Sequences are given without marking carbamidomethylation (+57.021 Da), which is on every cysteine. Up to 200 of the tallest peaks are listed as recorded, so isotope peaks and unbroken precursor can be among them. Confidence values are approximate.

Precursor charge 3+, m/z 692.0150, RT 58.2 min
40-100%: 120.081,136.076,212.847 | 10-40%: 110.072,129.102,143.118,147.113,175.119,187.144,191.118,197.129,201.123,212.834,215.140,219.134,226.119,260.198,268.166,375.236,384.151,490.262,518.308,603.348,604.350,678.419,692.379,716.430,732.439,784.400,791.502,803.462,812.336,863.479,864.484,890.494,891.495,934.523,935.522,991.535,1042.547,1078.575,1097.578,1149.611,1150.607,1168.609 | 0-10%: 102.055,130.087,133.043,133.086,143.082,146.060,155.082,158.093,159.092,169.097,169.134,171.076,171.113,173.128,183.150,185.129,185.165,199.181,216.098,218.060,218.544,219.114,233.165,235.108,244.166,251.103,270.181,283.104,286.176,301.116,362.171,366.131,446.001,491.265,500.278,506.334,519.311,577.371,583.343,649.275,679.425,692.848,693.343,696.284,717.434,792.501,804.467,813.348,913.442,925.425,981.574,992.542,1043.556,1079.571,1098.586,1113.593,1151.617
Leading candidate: AFGCVGGYIASTSSLIDTVR
Conf.: very high, 99%
Modified residues: only the fixed ones
Chemical formula: C90H144N24O30S
Theoretical neutral mass: 2073.0201 Da
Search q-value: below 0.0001
Protein: 5-aminolevulinate synthase, non-specific, mitochondrial (ALAS1, P13196)
Position in protein: 446-465
Taxon: Homo sapiens
What each peak is: y_1 = 175.12, y_3 = 375.24, y_4 = 490.26, y_5 = 603.35, y_6 = 716.43, y_7 = 803.46, y_8 = 890.49, y_9 = 991.54, y_10 = 1078.58, y_11 = 1149.61, b_2 = 219.11, b_7 = 649.28, b_8 = 812.34, b_9 = 925.43, y_1-NH3 = 158.09, a_2 = 191.12, immonium F = 120.08, immonium C(cam) = 133.04, immonium Y = 136.08, y_4 iso1 = 491.27, y_5 iso1 = 604.35, y_6 iso1 = 717.43, y_7 iso1 = 804.47, y_8 iso1 = 891.50, y_9 iso1 = 992.54, y_10 iso1 = 1079.57, y_11 iso1 = 1150.61, y_11 iso2 = 1151.62
Probable co-eluting peptide: LTAYAMTIPFVR (2+), giving b_2 = 215.14, b_3 = 286.18, y_4 = 518.31, y_6 = 732.44, y_7 = 863.48, y_8 = 934.52, y_9 = 1097.58

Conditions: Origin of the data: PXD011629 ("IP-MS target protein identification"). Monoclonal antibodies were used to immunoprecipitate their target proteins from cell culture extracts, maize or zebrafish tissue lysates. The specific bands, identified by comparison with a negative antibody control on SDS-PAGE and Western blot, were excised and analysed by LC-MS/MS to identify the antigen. The sample: material: SDS-PAGE gel band of immunoprecipitate; treatment: immunoprecipitation with monoclonal antibody; extract: antibody pull-down, in-gel digest. Digestion was done with trypsin. Fragmentation method: HCD.